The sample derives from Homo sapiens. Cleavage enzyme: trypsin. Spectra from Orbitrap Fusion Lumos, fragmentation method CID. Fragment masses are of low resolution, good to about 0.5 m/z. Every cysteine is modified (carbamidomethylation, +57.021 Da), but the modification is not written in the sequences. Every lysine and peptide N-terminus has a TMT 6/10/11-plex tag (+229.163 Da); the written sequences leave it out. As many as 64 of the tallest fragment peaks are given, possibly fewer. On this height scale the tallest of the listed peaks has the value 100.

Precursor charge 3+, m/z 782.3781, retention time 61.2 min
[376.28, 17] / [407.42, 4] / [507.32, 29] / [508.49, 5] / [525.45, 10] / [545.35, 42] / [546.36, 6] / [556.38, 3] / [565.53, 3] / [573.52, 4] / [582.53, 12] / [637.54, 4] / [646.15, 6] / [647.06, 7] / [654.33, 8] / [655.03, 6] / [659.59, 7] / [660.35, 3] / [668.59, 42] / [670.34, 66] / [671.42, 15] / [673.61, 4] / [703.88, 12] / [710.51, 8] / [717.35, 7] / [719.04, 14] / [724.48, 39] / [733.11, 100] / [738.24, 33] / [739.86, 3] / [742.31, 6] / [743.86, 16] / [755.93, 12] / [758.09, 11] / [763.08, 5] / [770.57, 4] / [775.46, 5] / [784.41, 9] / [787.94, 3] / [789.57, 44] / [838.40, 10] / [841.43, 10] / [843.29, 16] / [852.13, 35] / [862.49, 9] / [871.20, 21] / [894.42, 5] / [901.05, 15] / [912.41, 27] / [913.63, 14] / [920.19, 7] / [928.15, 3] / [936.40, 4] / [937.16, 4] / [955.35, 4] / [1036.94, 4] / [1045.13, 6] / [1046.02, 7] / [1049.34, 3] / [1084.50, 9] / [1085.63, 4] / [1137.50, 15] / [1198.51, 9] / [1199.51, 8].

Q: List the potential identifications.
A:
#1 SLDGAS(ph)VNENHEIYMK: confident

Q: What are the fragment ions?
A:
  376.28 y1
  507.32 y2
  508.49 y2 13C
  525.45 y6++
  545.35 b3
  546.36 b3 13C
  647.06 y8++
  668.59 b11-H3PO4++
  670.34 y3
  671.42 y3 13C
  703.88 y9++
  717.35 b11++
  733.11 b12-H3PO4++
  742.31 b6-H3PO4
  787.94 y11-H3PO4++
  789.57 b13-H3PO4++
  838.40 b13++
  841.43 b7-H3PO4
  852.13 y13-H3PO4++
  871.20 b14-H3PO4++
  894.42 y5-H2O
  901.05 y13++
  912.41 y5
  936.40 b15-H3PO4++
  1084.50 b9-H3PO4
  1085.63 b9-H3PO4 13C
  1198.51 b10-H3PO4
  1199.51 b10-H3PO4 13C